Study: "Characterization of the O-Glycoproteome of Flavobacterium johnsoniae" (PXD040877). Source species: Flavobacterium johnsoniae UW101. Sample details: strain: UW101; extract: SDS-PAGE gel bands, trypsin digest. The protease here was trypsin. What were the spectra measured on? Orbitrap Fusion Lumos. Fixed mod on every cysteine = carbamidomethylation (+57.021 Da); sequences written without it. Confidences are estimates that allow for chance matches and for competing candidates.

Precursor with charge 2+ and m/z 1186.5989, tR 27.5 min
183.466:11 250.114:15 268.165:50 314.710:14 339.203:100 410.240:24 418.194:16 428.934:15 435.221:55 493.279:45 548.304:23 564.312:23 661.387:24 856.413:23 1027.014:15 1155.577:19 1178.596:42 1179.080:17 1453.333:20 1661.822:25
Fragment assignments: b3 at 268.17, b4 at 339.20, b5 at 410.24, y4-17 at 418.19, y4 at 435.22, b6-18 at 493.28, y5 at 548.30, b7-18 at 564.31, y6 at 661.39, b16(2+) at 856.41, y10 at 1155.58, y14 at 1661.82
Candidates:
1) [Delta:H(2)C(2)]-AGLAATAESYKQHNQDLINSSK 40%
Neutral mass: 2371.183 Da